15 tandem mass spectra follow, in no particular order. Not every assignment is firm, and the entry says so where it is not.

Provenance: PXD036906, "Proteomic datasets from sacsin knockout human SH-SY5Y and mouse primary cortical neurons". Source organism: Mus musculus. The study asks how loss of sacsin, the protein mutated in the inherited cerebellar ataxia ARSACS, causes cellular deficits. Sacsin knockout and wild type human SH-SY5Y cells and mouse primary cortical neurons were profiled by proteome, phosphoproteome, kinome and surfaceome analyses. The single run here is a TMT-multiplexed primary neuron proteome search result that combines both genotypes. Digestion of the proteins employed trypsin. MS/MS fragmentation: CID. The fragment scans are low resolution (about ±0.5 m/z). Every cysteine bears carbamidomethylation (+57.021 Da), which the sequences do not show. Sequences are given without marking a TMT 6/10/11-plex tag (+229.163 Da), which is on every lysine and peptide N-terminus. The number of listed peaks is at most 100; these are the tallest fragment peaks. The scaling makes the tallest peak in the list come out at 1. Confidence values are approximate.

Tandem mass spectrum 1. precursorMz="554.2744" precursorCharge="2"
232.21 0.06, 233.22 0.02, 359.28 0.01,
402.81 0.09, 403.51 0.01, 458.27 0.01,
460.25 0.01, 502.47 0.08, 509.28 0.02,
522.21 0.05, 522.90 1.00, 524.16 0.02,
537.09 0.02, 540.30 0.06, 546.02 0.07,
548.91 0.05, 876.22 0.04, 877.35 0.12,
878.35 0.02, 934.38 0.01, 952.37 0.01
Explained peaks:
- 232.21: y2 +GR
- 876.22: b7
Hits:
1) GAVCGSDGR | very low, 30%

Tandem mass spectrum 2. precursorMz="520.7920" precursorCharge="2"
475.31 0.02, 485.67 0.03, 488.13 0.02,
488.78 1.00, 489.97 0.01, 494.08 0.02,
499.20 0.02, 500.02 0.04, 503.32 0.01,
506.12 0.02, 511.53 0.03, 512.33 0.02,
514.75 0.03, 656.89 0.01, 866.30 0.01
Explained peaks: none
Hits: unidentified

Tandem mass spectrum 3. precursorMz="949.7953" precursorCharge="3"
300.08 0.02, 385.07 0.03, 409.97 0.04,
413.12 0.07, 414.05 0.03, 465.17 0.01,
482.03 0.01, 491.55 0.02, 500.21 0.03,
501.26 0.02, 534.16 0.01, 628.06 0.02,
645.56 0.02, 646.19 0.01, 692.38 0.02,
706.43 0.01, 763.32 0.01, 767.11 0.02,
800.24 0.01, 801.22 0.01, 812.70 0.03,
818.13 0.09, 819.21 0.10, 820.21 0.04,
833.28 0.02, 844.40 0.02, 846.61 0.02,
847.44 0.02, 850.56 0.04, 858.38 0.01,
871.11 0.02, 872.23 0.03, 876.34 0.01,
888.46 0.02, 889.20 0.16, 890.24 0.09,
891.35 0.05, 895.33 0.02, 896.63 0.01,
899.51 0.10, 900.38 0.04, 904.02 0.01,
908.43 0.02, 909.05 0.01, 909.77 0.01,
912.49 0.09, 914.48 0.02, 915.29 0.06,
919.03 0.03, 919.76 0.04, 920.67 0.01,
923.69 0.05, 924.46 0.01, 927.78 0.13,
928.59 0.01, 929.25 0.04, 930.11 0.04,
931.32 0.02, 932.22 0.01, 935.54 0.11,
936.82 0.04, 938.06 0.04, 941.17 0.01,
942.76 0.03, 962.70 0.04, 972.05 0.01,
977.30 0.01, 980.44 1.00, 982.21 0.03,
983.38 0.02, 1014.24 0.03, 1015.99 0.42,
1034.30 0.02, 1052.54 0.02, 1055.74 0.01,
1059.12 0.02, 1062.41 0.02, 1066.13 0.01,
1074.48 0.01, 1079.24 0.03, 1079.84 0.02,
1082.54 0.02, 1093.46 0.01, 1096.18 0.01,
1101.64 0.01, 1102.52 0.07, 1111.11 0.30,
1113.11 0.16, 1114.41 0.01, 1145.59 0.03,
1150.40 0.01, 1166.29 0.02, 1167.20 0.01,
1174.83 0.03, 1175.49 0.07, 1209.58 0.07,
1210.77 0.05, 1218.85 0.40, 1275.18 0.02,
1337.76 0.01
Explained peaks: none
Hits: no confident match

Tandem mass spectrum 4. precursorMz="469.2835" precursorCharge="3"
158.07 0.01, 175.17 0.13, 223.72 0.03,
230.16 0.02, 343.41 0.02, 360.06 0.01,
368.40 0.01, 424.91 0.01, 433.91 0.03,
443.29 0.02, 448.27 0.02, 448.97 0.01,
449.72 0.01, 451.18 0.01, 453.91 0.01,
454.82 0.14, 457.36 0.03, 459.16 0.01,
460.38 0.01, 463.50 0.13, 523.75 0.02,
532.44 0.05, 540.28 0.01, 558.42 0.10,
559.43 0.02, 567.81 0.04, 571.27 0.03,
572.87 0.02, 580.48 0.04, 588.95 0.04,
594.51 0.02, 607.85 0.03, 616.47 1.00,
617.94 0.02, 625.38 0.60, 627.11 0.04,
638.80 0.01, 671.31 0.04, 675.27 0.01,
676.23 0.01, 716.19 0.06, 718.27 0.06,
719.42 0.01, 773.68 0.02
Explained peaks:
- 175.17: y1 +R
- 616.47: b6^2
- 571.27: y4-H2O
- 463.50: prec-H2O^3
Hits:
1) VKMEERR | very low, 35%

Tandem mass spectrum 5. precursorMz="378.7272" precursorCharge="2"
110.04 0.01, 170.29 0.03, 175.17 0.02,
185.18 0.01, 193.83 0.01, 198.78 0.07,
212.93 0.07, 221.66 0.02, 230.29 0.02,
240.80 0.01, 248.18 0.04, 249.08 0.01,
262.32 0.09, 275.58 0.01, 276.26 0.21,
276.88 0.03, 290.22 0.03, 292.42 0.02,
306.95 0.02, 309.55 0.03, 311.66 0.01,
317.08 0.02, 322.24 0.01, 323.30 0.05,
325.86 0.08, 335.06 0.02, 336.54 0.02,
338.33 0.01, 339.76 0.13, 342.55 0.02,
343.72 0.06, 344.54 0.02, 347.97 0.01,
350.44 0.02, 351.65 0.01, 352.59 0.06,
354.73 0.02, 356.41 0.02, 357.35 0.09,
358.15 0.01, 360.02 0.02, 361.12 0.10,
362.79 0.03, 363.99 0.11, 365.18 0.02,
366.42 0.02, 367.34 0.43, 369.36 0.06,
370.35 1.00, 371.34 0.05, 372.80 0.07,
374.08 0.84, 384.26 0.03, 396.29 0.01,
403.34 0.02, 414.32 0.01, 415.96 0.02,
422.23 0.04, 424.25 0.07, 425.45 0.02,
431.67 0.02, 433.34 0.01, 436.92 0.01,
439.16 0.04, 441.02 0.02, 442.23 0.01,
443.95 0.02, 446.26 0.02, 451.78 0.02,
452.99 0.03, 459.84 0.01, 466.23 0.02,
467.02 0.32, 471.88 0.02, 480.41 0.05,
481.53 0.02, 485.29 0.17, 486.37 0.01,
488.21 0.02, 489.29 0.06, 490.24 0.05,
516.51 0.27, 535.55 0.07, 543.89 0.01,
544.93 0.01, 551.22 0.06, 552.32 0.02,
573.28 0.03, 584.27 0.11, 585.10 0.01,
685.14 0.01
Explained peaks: none
Hits: unassigned

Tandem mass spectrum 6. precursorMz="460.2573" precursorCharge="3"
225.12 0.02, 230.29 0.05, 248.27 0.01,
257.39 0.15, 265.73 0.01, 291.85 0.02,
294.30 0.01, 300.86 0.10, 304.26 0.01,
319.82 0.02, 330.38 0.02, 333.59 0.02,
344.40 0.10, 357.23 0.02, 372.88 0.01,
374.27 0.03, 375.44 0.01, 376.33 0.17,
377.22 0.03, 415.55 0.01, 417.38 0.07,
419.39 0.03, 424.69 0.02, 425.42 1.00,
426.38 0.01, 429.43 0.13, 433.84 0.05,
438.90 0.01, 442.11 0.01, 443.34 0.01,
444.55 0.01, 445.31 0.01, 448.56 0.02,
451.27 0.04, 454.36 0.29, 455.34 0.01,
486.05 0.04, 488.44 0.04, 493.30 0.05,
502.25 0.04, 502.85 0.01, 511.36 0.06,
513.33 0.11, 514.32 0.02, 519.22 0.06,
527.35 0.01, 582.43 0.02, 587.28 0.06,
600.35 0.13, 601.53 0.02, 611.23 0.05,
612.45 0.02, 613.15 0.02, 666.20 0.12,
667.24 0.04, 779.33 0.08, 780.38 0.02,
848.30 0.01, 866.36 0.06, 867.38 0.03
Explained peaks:
- 376.33: y1 +K
- 513.33: y2 +H
- 257.39: y2^2
- 666.20: b4
- 866.36: b6 +SI
- 433.84: b6^2
- 424.69: b6-H2O^2
- 454.36: prec-H2O^3
- 514.32: y2 M+1
- 667.24: b4 M+1
- 867.38: b6 M+1
Hits:
1) M(ox)AMSSIHK | very low, 30%
2) MAM(ox)SSIHK | very low, 15%
3) M(ox)AMSISHK | very low, 5%

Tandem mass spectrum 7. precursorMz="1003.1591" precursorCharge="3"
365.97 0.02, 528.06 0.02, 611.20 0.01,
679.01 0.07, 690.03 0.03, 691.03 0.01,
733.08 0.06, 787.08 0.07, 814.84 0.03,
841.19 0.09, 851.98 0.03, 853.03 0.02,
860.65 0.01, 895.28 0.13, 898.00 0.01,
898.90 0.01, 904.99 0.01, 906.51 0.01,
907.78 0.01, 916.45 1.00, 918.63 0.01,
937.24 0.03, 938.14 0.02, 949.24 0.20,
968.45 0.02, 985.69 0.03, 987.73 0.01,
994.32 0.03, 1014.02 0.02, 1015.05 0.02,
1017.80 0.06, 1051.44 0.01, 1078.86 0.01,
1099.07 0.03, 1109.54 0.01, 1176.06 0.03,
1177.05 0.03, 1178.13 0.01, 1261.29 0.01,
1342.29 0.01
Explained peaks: none
Hits: none found

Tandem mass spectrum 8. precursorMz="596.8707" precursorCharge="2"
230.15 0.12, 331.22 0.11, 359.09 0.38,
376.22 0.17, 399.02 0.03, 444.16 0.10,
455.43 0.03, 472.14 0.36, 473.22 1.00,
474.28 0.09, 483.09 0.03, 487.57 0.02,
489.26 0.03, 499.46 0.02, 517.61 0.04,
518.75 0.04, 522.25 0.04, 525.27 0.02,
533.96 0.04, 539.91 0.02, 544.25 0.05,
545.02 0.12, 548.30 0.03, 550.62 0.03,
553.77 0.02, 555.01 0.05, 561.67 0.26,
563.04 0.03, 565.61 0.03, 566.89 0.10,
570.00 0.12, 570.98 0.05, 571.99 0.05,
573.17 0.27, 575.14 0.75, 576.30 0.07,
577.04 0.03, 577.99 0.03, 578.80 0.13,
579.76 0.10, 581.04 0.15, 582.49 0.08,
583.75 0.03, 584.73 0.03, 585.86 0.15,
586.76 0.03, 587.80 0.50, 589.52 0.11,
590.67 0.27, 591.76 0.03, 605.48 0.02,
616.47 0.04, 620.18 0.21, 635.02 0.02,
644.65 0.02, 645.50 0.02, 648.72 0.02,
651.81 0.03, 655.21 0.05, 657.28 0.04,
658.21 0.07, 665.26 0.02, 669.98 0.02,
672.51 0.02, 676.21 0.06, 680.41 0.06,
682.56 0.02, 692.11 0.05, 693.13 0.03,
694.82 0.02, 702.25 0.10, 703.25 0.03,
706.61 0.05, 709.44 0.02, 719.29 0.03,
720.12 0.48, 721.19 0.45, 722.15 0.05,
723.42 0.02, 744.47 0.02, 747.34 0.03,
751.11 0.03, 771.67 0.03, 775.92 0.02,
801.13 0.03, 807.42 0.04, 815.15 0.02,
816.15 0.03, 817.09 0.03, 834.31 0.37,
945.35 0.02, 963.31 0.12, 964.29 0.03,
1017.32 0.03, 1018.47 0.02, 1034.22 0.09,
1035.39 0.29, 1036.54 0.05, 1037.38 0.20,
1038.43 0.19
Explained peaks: none
Hits: unassigned

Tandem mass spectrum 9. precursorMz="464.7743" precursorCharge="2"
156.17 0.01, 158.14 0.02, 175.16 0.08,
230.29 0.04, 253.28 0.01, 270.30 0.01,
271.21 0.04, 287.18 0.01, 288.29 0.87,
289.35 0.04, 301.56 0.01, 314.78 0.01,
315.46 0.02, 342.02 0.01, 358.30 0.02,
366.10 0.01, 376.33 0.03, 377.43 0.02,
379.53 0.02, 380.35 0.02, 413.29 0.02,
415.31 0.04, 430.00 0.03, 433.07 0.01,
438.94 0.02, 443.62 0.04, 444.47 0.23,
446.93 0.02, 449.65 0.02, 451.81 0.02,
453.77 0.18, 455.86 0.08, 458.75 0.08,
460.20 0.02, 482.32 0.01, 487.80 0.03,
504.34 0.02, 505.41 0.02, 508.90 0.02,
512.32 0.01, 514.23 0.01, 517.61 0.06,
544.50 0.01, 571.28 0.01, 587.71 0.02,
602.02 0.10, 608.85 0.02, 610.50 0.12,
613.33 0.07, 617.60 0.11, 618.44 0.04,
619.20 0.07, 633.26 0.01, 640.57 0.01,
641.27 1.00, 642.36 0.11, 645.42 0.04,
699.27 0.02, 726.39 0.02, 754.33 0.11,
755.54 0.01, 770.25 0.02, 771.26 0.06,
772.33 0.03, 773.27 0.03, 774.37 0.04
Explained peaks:
- 175.16: y1 +R
- 288.29: y2 +I
- 358.30: b2 +GA
- 415.31: b3 +G
- 641.27: b5 +PE
- 754.33: b6 +I
- 158.14: y1-NH3
- 271.21: y2-NH3
- 613.33: a5
- 455.86: prec-H2O^2
Hits:
1) GAGPEIR | low, 60%

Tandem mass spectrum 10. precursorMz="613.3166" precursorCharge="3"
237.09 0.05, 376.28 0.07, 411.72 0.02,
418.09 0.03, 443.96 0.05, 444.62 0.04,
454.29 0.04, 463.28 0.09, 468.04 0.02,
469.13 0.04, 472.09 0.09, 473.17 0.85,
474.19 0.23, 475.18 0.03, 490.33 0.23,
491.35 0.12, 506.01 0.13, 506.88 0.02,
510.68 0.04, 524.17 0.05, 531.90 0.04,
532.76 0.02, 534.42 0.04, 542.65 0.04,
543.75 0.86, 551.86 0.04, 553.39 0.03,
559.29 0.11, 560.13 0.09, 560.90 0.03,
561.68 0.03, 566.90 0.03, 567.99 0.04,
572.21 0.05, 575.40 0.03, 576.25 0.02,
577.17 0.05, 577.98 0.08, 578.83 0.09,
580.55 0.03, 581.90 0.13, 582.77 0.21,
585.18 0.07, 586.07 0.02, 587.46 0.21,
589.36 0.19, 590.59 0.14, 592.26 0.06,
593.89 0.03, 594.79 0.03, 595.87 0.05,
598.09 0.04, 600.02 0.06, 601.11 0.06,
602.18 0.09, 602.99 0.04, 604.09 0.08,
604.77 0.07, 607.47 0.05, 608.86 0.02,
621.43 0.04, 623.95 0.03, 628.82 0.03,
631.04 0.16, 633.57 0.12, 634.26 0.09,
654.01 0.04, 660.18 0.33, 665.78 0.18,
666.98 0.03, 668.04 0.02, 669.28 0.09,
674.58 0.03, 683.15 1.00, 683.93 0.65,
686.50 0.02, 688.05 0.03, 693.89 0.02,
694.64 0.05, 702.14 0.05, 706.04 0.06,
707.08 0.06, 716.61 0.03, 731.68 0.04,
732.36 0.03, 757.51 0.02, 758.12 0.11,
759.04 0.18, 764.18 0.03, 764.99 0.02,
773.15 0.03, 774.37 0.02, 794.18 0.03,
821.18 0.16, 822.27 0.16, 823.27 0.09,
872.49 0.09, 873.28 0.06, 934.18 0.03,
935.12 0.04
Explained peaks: none
Hits: not identified

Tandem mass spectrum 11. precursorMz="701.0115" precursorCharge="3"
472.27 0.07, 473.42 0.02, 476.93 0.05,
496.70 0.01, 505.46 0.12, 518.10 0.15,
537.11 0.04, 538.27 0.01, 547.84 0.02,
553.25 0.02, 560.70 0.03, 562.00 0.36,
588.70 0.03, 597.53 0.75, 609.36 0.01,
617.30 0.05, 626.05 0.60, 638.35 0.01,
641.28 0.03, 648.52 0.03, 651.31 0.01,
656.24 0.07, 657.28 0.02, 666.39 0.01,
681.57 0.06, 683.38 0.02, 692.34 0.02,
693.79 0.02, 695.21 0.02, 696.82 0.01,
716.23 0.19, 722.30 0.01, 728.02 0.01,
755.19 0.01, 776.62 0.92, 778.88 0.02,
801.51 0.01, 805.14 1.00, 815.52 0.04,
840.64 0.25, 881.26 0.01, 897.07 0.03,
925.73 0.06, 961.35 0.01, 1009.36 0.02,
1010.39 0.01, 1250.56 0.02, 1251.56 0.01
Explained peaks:
- 472.27: y4
- 560.70: b7^2
- 815.52: b11^2
- 473.42: y4 M+1
Hits:
1) MLVQCMQDQEHPSIR | very low, 35%

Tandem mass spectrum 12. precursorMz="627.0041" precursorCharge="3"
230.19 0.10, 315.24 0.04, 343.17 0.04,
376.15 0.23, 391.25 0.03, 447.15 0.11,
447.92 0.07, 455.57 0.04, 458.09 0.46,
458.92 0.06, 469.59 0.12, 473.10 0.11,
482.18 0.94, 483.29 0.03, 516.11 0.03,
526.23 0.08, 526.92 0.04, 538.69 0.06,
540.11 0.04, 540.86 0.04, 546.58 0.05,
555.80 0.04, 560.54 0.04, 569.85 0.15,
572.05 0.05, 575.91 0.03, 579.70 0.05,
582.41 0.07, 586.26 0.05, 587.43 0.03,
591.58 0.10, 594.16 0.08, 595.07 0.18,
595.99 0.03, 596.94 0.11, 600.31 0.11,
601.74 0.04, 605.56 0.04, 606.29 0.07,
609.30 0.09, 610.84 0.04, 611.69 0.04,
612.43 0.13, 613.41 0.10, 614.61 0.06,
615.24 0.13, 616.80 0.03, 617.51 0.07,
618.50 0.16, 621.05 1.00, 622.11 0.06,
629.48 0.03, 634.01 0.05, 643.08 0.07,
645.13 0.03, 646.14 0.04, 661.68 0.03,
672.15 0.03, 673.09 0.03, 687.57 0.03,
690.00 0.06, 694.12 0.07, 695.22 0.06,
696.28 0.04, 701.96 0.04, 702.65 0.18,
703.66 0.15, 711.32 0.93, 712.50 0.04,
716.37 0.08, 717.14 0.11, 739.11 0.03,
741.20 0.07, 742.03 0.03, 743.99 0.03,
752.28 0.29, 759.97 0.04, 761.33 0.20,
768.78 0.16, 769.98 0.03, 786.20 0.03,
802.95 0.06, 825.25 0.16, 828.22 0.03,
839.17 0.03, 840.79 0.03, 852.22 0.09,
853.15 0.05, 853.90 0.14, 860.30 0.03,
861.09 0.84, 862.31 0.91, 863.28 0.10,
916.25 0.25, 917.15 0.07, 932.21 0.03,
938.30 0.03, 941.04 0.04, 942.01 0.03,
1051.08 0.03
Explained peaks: none
Hits: no peptide assigned

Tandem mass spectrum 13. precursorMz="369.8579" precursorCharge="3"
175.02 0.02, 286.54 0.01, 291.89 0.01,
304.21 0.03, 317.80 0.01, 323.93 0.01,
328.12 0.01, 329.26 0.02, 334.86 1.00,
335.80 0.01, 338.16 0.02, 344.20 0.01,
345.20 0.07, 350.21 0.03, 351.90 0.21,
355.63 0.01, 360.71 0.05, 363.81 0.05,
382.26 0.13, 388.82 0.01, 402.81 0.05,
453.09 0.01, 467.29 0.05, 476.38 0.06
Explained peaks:
- 175.02: y1 +R
- 304.21: y2 +E
- 382.26: y6^2
- 345.20: b1 +D
- 402.81: b5^2
- 467.29: b6^2 +E
Hits:
1) DSSREER | medium, 75%

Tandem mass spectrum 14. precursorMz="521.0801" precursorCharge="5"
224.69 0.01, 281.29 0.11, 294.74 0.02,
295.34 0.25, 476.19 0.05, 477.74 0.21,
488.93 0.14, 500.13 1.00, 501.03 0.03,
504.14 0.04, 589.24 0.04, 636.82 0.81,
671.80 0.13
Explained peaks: none
Hits: none found

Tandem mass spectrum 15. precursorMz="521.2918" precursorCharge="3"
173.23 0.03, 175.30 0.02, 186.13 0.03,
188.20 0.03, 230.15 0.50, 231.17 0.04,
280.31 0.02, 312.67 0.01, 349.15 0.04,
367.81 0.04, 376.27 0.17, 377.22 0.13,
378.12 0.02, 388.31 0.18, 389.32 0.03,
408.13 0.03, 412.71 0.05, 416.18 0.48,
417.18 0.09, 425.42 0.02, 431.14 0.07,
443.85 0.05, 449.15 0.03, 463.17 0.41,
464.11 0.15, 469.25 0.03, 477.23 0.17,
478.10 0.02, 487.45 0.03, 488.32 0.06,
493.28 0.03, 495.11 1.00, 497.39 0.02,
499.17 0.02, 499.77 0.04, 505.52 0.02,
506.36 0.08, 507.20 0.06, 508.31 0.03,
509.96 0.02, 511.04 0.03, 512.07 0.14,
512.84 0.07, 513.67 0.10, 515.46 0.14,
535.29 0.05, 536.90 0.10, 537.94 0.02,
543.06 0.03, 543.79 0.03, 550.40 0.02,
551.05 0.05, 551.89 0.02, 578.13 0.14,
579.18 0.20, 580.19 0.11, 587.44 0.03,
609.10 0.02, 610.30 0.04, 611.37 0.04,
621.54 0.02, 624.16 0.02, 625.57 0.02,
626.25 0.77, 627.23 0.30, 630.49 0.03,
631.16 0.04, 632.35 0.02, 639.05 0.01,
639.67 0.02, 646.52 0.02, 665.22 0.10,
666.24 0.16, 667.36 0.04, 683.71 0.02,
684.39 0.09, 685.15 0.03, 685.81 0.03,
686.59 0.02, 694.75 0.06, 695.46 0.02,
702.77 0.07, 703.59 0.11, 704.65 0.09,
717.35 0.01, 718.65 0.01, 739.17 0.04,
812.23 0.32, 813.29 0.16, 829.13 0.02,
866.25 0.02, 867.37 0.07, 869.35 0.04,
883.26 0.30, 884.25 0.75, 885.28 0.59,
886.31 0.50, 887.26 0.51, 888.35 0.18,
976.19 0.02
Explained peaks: none
Hits: unassigned